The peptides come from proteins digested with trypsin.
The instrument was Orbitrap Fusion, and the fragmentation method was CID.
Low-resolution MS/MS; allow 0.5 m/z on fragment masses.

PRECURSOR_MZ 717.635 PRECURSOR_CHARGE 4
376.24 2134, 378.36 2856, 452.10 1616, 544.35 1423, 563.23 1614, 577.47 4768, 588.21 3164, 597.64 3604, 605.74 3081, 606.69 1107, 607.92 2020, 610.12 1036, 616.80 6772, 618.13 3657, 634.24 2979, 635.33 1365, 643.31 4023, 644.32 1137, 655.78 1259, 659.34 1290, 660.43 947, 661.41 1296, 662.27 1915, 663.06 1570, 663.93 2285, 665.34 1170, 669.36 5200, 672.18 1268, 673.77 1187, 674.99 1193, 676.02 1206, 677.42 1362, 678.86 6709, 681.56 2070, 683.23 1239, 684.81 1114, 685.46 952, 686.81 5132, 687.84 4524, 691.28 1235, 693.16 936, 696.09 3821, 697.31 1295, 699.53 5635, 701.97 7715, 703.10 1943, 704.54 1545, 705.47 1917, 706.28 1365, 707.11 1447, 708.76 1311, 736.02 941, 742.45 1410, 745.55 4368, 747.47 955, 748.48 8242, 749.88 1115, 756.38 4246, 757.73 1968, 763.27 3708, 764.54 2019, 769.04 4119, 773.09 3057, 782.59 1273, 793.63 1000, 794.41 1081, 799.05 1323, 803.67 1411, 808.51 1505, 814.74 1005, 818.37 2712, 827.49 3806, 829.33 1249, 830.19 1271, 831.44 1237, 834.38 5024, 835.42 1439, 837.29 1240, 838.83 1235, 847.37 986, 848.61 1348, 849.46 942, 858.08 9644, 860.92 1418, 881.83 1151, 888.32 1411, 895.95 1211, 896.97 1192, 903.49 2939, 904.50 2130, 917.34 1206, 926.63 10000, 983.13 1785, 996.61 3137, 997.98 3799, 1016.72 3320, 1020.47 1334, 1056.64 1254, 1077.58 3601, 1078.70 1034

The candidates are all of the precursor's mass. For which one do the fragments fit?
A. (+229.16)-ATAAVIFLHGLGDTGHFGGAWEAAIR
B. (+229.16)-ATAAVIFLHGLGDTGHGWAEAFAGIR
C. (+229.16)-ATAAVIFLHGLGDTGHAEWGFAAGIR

Pick B, (+229.16)-ATAAVIFLHGLGDTGHGWAEAFAGIR. A count of matched b and y ions gives 34 for A, 39 for B and 33 for C.

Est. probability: 99%
Fragment assignments: 544.35 = b4; 563.23 = y5; 577.47 = b9++; 616.80 = b17+++; 618.13 = y18+++; 634.24 = y6; 635.33 = y6 M+1; 643.31 = b5; 644.32 = b5 M+1; 678.86 = b18+++; 686.81 = y13++; 745.55 = b20+++; 748.48 = b13++; 756.38 = b6; 763.27 = y7; 773.09 = y15++; 827.49 = b15++; 829.33 = y16++; 834.38 = y8; 835.42 = y8 M+1; 858.08 = y17++; 895.95 = b16++; 903.49 = b7; 904.50 = b7 M+1; 926.63 = y18++; 983.13 = y19++; 1016.72 = b8; 1020.47 = y9; 1056.64 = y20++; 1077.58 = y10; 1078.70 = y10 M+1